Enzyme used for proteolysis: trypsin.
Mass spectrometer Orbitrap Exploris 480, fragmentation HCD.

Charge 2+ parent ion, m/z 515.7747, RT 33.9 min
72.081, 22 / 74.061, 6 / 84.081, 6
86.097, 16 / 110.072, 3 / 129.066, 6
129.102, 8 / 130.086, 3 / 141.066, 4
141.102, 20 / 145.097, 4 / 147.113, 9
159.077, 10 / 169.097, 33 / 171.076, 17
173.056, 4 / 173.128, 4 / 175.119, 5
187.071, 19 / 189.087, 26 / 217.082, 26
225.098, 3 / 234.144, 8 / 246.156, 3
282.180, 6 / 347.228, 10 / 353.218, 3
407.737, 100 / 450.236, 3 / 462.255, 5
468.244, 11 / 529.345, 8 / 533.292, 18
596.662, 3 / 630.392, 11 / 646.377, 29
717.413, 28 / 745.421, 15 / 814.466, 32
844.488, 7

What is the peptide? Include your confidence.
TDPAIADLSK (prob. 99%)

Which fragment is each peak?
407.737 = y8++, 169.097 = int PA, 814.466 = y8, 646.377 = y6, 717.413 = y7, 217.082 = b2, 189.087 = a2, 141.102 = int PA-CO, 187.071 = int AD, 533.292 = y5, 86.097 = L/I immonium, 468.244 = int PAIAD, 159.077 = int AD-CO, 347.228 = y3, 147.113 = y1, 129.102 = y1-H2O, 234.144 = y2, 74.061 = a1, 282.180 = int PAI, 84.081 = K-NH3 immonium, 462.255 = y4, 130.086 = y1-NH3, 353.218 = int PAIA

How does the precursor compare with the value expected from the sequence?
The calculated m/z is 515.7744, so the error is +0.6 ppm.

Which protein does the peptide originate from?
Ribose-5-phosphate isomerase A (rpiA, A1B891), residues 2 to 11.

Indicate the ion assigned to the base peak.
For m/z 407.737, the assignment is y8++: the last 8 residues (PAIADLSK), charge 2+.

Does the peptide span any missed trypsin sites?
No site was missed.